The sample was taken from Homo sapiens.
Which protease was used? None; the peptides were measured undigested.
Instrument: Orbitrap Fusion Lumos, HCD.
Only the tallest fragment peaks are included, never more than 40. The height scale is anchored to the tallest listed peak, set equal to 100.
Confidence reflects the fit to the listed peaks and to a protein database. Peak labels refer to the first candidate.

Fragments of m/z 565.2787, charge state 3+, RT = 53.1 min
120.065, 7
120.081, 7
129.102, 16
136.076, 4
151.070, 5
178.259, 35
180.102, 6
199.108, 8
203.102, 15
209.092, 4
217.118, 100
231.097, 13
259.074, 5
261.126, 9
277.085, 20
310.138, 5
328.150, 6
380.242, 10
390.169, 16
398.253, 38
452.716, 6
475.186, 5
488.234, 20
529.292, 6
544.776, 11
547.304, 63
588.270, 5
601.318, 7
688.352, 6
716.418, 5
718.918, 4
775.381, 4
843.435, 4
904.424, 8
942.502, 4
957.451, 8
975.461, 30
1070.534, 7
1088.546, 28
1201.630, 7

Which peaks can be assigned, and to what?
y1 = 120.065, y2-H2O = 199.108, a2 = 203.102, y2 = 217.118, b2 = 231.097, internal M[Oxidation]E-H2O = 259.074, internal LM[Oxidation] = 261.126, internal M[Oxidation]E = 277.085, y3-H2O = 328.150, internal LM[Oxidation]E = 390.169, b8++ = 452.716, y4-H2O = 475.186, b4 = 488.234, b10++ = 544.776, y5-H2O = 588.270, b11++ = 601.318, b6 = 688.352, b7 = 775.381, b8 = 904.424, b9-H2O = 957.451, b9 = 975.461, b10-H2O = 1070.534, b10 = 1088.546, b11 = 1201.630

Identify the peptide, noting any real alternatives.
* TEEKTVSEALLM[Oxidation]EPT	near certain

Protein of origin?
SPARC-like protein 1 (SPARCL1, Q14515), residues 311 to 325.

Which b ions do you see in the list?
b2, b4, b6, b7, b8, b9, b10 and b11.

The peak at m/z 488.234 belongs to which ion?
It is b4 at m/z 488.234: the first 4 residues (TEEK), charge 1+.

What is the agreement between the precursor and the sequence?
Calculated m/z: 565.2782; error: +0.9 ppm.